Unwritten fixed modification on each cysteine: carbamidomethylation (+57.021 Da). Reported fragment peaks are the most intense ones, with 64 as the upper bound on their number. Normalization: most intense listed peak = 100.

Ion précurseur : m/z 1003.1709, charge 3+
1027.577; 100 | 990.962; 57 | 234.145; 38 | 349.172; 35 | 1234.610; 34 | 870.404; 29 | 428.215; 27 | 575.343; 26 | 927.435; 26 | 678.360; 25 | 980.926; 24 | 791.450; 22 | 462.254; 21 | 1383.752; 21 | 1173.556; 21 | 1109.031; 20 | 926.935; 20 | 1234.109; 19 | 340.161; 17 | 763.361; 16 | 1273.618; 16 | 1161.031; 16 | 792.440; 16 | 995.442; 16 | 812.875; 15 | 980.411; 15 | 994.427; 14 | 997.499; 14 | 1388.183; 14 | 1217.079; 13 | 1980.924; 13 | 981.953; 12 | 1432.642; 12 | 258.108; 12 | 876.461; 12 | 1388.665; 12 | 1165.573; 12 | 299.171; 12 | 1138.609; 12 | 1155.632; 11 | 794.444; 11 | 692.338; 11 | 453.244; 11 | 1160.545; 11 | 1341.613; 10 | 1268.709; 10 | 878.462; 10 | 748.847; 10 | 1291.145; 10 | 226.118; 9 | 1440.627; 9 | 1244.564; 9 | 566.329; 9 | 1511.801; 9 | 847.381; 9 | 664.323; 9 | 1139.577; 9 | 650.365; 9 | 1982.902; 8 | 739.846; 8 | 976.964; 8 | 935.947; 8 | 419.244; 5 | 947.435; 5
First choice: AVQELHLSCGYTHQDLQPQNILIDSK
How sure: 99%
Chemical formula: C130H207N37O43S | Precursor mass error: +1.3 ppm | Residues whose order the peaks leave open: A1-Q3, C9-H13, P18-N20, S25-K26
Ion assignments: 226.118 [int. QP], 234.145 [y2], 258.108 [int. QE], 299.171 [b3], 340.161 [int. PQN], 349.172 [y3], 428.215 [b4], 453.244 [int. PQNI], 462.254 [y4], 566.329 [int. PQNIL], 575.343 [y5], 650.365 [a6], 678.360 [b6], 739.846 [b13-H2O^2+], 748.847 [b13^2+], 791.450 [b7], 812.875 [b14^2+], 870.404 [b15^2+], 878.462 [b8], 926.935 [b16^2+], 927.435 [b16^2+ isotope], 981.953 [b17-H2O^2+], 990.962 [b17^2+], 997.499 [prec-NH3^3+], 1027.577 [y9], 1109.031 [y19^2+], 1138.609 [y10-NH3], 1155.632 [y10], 1160.545 [b20^2+], 1165.573 [y20^2+], 1217.079 [b21^2+], 1234.109 [y21^2+], 1234.610 [y21^2+ isotope], 1268.709 [y11], 1273.618 [b22^2+], 1341.613 [b12-H2O], 1383.752 [y12], 1511.801 [y13], 1980.924 [b17]

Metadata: The material is from Homo sapiens. Experimental condition: material: peripheral blood mononuclear cell nuclear extract; treatment: none (nuclear proteome); extract: nuclear extract, FASP digest; method: label-free, SAX fractionation; fraction: SAX pH 5. Proteolytic enzyme: trypsin. Peptides were fragmented with HCD.